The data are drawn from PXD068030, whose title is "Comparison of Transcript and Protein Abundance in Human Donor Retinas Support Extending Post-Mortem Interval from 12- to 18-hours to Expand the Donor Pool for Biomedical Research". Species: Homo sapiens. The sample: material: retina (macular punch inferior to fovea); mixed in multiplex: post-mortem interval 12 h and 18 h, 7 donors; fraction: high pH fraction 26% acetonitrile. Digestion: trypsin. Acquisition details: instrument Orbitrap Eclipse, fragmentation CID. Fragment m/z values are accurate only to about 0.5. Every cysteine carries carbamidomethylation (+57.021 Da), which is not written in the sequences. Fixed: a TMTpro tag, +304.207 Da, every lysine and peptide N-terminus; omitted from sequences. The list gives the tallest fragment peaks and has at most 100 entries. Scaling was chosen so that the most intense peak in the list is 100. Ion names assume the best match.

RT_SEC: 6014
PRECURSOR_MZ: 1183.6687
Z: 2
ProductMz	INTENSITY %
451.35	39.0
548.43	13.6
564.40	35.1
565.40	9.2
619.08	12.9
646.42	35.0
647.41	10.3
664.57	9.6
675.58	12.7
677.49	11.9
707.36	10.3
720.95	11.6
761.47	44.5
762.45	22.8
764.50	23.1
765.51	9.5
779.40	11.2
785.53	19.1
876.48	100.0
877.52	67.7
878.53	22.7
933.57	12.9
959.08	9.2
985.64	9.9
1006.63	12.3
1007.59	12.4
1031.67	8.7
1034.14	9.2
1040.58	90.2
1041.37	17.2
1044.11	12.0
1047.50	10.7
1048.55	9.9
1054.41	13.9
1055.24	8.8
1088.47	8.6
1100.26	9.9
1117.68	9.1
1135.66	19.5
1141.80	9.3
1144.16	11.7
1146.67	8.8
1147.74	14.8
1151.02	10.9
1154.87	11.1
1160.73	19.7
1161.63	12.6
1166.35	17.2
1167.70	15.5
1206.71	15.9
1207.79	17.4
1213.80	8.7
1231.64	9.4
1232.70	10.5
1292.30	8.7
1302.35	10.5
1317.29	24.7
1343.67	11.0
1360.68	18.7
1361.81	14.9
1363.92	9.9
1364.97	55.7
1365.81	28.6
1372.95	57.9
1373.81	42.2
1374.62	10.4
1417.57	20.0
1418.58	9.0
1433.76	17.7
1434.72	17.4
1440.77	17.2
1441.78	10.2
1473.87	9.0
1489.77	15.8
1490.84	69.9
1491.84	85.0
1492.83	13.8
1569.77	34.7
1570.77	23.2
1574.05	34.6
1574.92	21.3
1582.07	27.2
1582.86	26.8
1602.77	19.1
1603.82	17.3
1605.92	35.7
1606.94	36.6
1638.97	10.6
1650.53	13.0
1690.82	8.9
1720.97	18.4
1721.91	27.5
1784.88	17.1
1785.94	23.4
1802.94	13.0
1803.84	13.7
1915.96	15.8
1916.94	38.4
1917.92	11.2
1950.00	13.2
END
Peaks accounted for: y1 at 451.35 | y2 at 564.40 | y3 at 677.49 | y4 at 764.50 | y6 at 1006.63 | y7 at 1135.66 | y8 at 1206.71 | y10 at 1433.76 | y11 at 1490.84 | y12 at 1605.92 | y13 at 1720.97 | b3 at 646.42 | b4 at 761.47 | b5 at 876.48 | b6 at 933.57 | b7 at 1047.50 | b8 at 1160.73 | b9 at 1231.64 | b10 at 1360.68 | b11 at 1489.77 | b12 at 1602.77 | b14 at 1802.94 | b15 at 1915.96 | y7-H2O at 1117.68 | y11-NH3 at 1473.87 | b10-NH3 at 1343.67 | b14-H2O at 1784.88 | b14-NH3 at 1785.94 | y2 M+1 at 565.40 | b3 M+1 at 647.41 | b4 M+1 at 762.45 | y4 M+1 at 765.51 | b8 M+1 at 1161.63 | b10 M+1 at 1361.81 | y10 M+1 at 1434.72 | b12 M+1 at 1603.82 | y12 M+1 at 1606.94 | b14 M+1 at 1803.84
First choice: LLDDN[+0.9840]GNIAEELSILK (confident, 99%)
Chemical formula: C92[13C]14H178N20[15N]4O35; Intensity explained: 41%; Backbone bonds with an ion: 13 of 15; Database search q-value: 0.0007; Protein: Selenoprotein F (SELENOF, O60613); Precursor neutral mass: 2365.323 Da